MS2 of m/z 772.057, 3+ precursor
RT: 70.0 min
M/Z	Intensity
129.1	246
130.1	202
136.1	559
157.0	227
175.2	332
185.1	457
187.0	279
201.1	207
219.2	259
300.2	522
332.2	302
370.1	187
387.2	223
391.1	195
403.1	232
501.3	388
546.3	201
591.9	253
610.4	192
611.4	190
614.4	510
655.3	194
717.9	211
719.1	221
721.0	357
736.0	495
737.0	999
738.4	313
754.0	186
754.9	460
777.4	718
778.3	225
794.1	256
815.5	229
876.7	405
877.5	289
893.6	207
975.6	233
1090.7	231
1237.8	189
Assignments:
| m/z | ion |
|---|---|
| 175.2 | y1 |
| 387.2 | y3 |
| 501.3 | y4 |
| 614.4 | y5 |
| 777.4 | y6 |
| 876.7 | y7 |
| 975.6 | y8 |
| 1090.7 | y9 |
| 1237.8 | y10 |
| 187.0 | b2 |
| 300.2 | b3 |
| 546.3 | b5 |
| 370.1 | y3-NH3 |
| 610.4 | y10-H2O++ |
| 136.1 | immonium Y |
| 778.3 | y6 isotope |
| 877.5 | y7 isotope |
Peptide candidates:
1. GELFVPSPSYFDVVYLNPDR | 99%
Molecular formula: C109H156N24O32
Calculated monoisotopic mass: 2313.1317 Da
Share of listed intensity explained: 45%
Bond coverage: 12 of 19
Stretches of unproven order: G1-E2, F4-V5, P6-Y10, P18-D19

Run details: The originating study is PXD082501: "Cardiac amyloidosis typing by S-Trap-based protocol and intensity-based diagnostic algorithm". Origin (species): Homo sapiens. Sample conditions: material: endomyocardial biopsy, amyloid-rich microdissected area; clinical group: cardiac amyloidosis; extract: S-Trap tryptic digest. Enzyme used for proteolysis: trypsin. Note that the data were acquired on Orbitrap Fusion with HCD fragmentation. Fragments were measured at unit resolution, so match them within 0.5 m/z.